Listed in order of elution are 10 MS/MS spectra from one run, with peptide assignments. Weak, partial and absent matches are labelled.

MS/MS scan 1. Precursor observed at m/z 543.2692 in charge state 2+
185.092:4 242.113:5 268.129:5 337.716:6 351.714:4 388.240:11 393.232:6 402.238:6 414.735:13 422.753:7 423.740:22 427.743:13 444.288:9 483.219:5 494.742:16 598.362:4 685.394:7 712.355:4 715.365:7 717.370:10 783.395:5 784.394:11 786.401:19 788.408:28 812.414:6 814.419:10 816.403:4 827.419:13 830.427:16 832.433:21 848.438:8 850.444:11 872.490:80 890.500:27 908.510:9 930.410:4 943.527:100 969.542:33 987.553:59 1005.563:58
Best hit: (tmtpro)-RPGSTS(ph)P
Estimated confidence: fairly confident, 90%
Next best: (tmtpro)-RPGST(ph)SP, doubtful, 5%
The fragments leave the site open.
Assigned peaks (best match):
- 185.092: y2-H3PO4
- 351.714: b4 2+
- 393.232: b5-H2O 2+
- 402.238: b5 2+
- 598.362: b3-NH3
- 685.394: b4-NH3
- 872.490: b6-H3PO4

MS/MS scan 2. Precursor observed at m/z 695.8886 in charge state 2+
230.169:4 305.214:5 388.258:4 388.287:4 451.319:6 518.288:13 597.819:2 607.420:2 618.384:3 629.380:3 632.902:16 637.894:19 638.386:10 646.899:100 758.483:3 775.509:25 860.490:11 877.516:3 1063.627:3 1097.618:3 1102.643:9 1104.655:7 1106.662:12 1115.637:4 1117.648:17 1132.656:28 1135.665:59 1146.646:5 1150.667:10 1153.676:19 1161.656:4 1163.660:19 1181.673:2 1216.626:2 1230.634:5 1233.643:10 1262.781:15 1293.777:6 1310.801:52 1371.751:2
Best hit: (tmtpro)-GST(ph)GPRK(tmtpro)
Estimated confidence: tentative, 50%
Next best: (tmtpro)-GS(ph)TGPRK(tmtpro), doubtful, 35%
The fragments leave the site open.
Assigned peaks (best match):
- 305.214: intact tag
- 451.319: y1
- 607.420: y2
- 646.899: precursor-H3PO4 2+

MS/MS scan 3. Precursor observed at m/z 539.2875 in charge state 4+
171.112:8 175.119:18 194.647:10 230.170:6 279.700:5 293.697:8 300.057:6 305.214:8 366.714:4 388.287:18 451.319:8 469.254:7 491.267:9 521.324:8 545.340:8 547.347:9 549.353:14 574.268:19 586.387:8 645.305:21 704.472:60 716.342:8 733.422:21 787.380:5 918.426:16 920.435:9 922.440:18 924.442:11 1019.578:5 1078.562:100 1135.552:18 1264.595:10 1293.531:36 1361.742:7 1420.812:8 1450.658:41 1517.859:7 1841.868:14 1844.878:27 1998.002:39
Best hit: (tmtpro)-RTAEEEDEADPK(tmtpro)R
Estimated confidence: fairly confident, 90%
Assigned peaks:
- 175.119: y1
- 305.214: intact tag
- 545.340: b2-NH3
- 704.472: y3
- 1019.578: y6
- 1135.552: b7
- 1264.595: b8
- 1450.658: b10

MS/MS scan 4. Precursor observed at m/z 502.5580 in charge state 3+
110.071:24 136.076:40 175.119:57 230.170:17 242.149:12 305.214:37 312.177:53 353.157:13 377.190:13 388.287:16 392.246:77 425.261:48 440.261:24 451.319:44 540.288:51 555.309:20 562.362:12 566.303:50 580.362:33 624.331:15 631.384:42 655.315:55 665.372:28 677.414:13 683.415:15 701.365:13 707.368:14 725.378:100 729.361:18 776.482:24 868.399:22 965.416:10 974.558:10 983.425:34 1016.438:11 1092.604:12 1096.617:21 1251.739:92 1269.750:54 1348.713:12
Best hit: (tmtpro)-SYS(ph)EDDIHR
Estimated confidence: confident, 99%
Assigned peaks:
- 110.071: imm. H
- 136.076: imm. Y
- 175.119: y1
- 305.214: intact tag
- 312.177: y2
- 392.246: b1
- 425.261: y3
- 540.288: y4
- 555.309: b2
- 624.331: b3-H3PO4
- 655.315: y5
- 868.399: b5-H3PO4
- 983.425: b6-H3PO4
- 1016.438: y8-H3PO4

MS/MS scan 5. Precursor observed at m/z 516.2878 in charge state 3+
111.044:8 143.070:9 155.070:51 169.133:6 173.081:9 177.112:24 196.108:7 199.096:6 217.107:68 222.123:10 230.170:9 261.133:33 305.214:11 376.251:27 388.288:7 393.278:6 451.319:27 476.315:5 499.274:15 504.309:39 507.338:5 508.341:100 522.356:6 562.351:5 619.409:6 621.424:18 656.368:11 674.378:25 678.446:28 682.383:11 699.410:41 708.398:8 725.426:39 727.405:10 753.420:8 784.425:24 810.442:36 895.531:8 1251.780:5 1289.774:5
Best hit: (tmtpro)-AQTS(ph)PGLGK(tmtpro)
Estimated confidence: leaning, 80%
Next best: (tmtpro)-AQT(ph)SPGLGK(tmtpro), doubtful, 15%
The fragments leave the site open.
Assigned peaks (best match):
- 305.214: intact tag
- 376.251: b1
- 451.319: y1
- 476.315: a2
- 504.309: b2
- 508.341: y2
- 621.424: y3
- 674.378: b4-H3PO4
- 678.446: y4

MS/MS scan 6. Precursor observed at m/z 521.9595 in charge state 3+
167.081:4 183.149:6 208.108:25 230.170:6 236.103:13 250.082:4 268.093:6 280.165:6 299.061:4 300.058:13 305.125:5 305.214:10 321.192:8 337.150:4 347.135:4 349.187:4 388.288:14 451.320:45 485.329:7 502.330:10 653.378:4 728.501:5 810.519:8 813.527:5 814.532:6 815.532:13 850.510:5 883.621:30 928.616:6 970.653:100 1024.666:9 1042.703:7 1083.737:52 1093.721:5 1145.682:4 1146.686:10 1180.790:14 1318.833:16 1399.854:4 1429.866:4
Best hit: (ac)-SSS(ph)PLSK(tmtpro)K(tmtpro)
Estimated confidence: tentative, 55%
Next best: (ac)-S(ph)SSPLSK(tmtpro)K(tmtpro), doubtful, 20%; (ac)-SS(ph)SPLSK(tmtpro)K(tmtpro), doubtful, 20%
The fragments leave the site open.
Assigned peaks (best match):
- 305.214: intact tag
- 451.320: y1
- 883.621: y2
- 970.653: y3
- 1083.737: y4
- 1180.790: y5

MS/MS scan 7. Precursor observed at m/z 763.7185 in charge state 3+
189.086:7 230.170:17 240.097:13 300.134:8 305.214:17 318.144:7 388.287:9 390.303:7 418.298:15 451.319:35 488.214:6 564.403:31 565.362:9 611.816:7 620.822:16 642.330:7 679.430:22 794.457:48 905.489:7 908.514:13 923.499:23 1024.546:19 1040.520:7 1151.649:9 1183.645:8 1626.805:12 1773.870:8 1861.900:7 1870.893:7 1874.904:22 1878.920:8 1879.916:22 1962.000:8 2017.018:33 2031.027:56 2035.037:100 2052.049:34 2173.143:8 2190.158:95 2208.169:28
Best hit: (tmtpro)-LYNSEESRPYT(ph)NK(tmtpro)
Estimated confidence: fairly confident, 90%
Assigned peaks:
- 305.214: intact tag
- 390.303: a1
- 418.298: b1
- 451.319: y1
- 565.362: y2
- 642.330: b8 2+
- 908.514: y5-H3PO4
- 1040.520: b6
- 1151.649: y7-H3PO4
- 1626.805: b11-H3PO4
- 1773.870: y12-H3PO4

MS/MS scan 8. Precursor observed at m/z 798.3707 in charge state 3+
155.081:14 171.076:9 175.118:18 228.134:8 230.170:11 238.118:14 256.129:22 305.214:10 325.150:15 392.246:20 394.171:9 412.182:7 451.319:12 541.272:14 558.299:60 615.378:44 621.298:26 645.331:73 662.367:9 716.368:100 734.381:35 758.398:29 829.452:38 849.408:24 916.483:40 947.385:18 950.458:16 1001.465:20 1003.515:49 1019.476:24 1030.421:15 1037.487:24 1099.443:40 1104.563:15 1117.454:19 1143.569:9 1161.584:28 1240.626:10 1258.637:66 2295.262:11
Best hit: (tmtpro)-SC(cam)S(ph)IDTSPGTSSLASPASQR
Estimated confidence: confident, 98%
Assigned peaks:
- 155.081: int PG
- 175.118: y1
- 238.118: int PGT-H2O
- 256.129: int PGT
- 305.214: intact tag
- 392.246: b1
- 541.272: y5-NH3
- 558.299: y5
- 621.298: b3-H3PO4
- 645.331: y6
- 716.368: y7
- 734.381: b4-H3PO4
- 829.452: y8
- 849.408: b5-H3PO4
- 916.483: y9
- 947.385: b5
- 950.458: b6-H3PO4
- 1003.515: y10
- 1030.421: b6-H2O
- 1037.487: b7-H3PO4
- 1104.563: y11
- 1117.454: b7-H2O
- 1143.569: y12-H2O
- 1161.584: y12
- 1240.626: y13-H2O
- 1258.637: y13

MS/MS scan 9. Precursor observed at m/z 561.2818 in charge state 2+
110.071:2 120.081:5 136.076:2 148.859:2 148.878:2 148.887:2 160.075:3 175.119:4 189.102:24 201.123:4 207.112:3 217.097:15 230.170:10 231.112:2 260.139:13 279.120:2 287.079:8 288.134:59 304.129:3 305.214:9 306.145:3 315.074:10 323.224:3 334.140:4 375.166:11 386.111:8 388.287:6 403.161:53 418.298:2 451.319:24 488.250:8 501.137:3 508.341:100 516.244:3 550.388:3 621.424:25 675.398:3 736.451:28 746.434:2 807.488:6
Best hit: (ac)-SS(ph)FGIGK(tmtpro)
Estimated confidence: leaning, 70%
Next best: (ac)-S(ph)SFGIGK(tmtpro), doubtful, 25%
The fragments leave the site open.
Assigned peaks (best match):
- 120.081: imm. F
- 287.079: int S(ph)F-CO
- 305.214: intact tag
- 315.074: int S(ph)F
- 403.161: b4-H3PO4
- 451.319: y1
- 488.250: y6-NH3 2+
- 501.137: b4
- 508.341: y2
- 516.244: b5-H3PO4
- 621.424: y3

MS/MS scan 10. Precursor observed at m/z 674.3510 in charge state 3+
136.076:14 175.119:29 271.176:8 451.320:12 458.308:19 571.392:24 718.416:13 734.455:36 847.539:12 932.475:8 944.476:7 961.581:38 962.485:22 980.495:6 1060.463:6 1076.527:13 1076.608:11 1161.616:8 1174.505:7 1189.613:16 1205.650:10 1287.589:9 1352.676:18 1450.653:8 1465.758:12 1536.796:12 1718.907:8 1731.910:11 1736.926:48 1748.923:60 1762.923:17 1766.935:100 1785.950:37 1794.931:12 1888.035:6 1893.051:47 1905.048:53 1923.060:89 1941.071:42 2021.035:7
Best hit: (tmtpro)-RTSS(ph)EDNLYLAVLR
Estimated confidence: tentative, 60%
Next best: (tmtpro)-RTS(ph)SEDNLYLAVLR, doubtful, 20%; (tmtpro)-RT(ph)SSEDNLYLAVLR, doubtful, 15%
The fragments leave the site open.
Assigned peaks (best match):
- 136.076: imm. Y
- 175.119: y1
- 271.176: y2-NH3
- 458.308: y4
- 571.392: y5
- 718.416: b4-H3PO4
- 734.455: y6
- 847.539: y7
- 961.581: y8
- 962.485: b6-H3PO4
- 1060.463: b6
- 1076.527: b7-H3PO4
- 1076.608: y9
- 1174.505: b7
- 1189.613: b8-H3PO4
- 1205.650: y10
- 1287.589: b8
- 1352.676: b9-H3PO4
- 1450.653: b9
- 1465.758: b10-H3PO4
- 1536.796: b11-H3PO4
- 2021.035: precursor

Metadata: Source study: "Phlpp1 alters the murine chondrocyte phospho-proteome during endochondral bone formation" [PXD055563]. The sample comes from Mus musculus. The sample: material: chondrocytes; extract: phosphopeptide enriched (Fe-NTA); fraction: 12. Proteolysis: trypsin. The measurements were made on Orbitrap Fusion Lumos.